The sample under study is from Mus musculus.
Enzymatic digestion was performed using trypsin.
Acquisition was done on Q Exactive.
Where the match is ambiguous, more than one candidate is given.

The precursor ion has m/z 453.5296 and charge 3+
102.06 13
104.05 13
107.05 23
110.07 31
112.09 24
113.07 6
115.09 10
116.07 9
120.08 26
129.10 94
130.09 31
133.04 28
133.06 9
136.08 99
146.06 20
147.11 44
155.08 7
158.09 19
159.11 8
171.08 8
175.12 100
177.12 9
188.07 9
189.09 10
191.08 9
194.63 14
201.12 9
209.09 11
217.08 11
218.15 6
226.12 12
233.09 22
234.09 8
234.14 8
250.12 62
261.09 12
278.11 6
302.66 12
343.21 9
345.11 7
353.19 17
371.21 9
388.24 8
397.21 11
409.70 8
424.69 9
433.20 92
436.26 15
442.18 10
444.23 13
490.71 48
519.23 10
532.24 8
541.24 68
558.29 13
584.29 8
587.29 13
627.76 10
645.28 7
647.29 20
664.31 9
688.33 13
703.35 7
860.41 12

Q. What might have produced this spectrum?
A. {"NYTDC(cam)TSEGRR": "99%"}

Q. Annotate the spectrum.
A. 102.06 is immonium E, 112.09 is immonium R-17, 133.04 is immonium C(cam), 136.08 is immonium Y, 158.09 is y1-17, 171.08 is TS-18 internal, 175.12 is y1, 189.09 is TS internal, 194.63 is y3^2, 217.08 is TD internal, 250.12 is a2, 261.09 is b2-17, 278.11 is b2, 302.66 is y5^2, 353.19 is y6^2, 371.21 is y3-17, 388.24 is y3, 424.69 is y7-17^2, 433.20 is y7^2, 490.71 is y8^2, 532.24 is y9-18^2, 541.24 is y9^2, 587.29 is y5-17, 688.33 is y6-17

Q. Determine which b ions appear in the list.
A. b2.

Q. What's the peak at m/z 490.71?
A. It is y8^2 at m/z 490.71: the last 8 residues (DCTSEGRR), charge 2+.

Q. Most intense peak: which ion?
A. The peak at m/z 175.12 comes from y1, that is, the last residue (R), charge 1+.